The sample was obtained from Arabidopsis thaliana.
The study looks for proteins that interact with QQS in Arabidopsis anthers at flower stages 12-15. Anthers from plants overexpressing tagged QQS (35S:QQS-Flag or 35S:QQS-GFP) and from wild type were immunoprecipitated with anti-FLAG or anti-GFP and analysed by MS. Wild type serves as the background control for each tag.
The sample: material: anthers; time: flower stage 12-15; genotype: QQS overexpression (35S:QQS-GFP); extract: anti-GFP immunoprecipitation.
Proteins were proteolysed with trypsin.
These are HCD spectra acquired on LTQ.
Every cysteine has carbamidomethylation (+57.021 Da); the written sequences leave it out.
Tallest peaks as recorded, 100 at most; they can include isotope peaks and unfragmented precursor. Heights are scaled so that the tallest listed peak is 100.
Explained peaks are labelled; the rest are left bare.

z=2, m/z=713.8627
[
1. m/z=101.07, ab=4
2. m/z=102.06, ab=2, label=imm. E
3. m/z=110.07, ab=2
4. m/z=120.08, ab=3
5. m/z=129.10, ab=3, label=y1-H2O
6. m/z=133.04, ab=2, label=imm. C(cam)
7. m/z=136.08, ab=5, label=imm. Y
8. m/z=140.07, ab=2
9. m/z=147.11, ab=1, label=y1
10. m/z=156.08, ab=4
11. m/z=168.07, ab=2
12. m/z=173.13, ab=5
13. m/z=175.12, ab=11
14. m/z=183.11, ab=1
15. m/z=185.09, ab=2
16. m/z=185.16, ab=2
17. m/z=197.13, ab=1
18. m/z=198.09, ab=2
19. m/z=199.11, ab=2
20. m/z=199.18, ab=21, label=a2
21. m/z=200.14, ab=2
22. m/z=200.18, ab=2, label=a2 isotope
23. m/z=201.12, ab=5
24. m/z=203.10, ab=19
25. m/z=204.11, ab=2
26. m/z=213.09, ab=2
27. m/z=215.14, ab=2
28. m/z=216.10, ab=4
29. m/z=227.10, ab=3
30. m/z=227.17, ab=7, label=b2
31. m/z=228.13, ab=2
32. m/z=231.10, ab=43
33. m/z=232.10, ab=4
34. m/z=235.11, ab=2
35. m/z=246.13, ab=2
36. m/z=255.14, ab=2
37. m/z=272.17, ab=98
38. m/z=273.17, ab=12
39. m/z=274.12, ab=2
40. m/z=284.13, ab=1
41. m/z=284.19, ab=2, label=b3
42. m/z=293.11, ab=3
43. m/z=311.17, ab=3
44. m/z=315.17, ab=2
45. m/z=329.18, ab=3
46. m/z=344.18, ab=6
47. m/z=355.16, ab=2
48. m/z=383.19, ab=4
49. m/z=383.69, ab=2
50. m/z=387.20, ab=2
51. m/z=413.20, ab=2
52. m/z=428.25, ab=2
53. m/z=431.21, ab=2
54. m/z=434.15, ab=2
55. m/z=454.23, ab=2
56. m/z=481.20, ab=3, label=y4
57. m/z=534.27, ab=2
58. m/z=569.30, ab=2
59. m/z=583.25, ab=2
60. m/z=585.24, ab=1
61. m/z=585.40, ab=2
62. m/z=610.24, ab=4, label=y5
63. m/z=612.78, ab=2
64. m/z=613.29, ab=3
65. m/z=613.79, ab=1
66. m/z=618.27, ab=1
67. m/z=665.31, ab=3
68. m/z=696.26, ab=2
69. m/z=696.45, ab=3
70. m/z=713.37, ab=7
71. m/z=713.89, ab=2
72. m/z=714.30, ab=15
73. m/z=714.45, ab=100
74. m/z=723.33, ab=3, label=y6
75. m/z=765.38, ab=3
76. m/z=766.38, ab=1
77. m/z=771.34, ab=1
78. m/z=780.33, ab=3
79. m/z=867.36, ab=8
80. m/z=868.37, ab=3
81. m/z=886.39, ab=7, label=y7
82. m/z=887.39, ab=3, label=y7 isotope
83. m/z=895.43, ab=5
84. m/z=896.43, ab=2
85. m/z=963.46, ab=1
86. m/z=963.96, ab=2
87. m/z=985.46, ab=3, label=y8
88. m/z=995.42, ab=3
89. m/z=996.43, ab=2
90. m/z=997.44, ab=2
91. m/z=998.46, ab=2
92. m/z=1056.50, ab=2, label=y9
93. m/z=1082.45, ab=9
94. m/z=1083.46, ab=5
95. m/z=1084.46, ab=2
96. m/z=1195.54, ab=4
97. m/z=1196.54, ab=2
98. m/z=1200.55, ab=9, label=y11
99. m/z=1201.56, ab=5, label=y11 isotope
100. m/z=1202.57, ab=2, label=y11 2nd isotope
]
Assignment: LIGSAVYIECSSK
Posterior probability: 99%
Not ruled out: none close
Elemental formula: C62H103N15O21S
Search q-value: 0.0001
Source protein: Rac-like GTP-binding protein ARAC4 (ARAC4, Q38919)
Residues: 148-160
Taxon: Arabidopsis thaliana
Likely also present: TELSQSDMFDPR, charge 2, m/z 713.32; its peaks: y1 at 175.12, b2 at 231.10, y2 at 272.17, b3 at 344.18, y3 at 387.20, b4 at 431.21, y4 at 534.27, y5 at 665.31, y6 at 780.33, y7 at 867.36, y8 at 995.42, y9 at 1082.45, y10 at 1195.54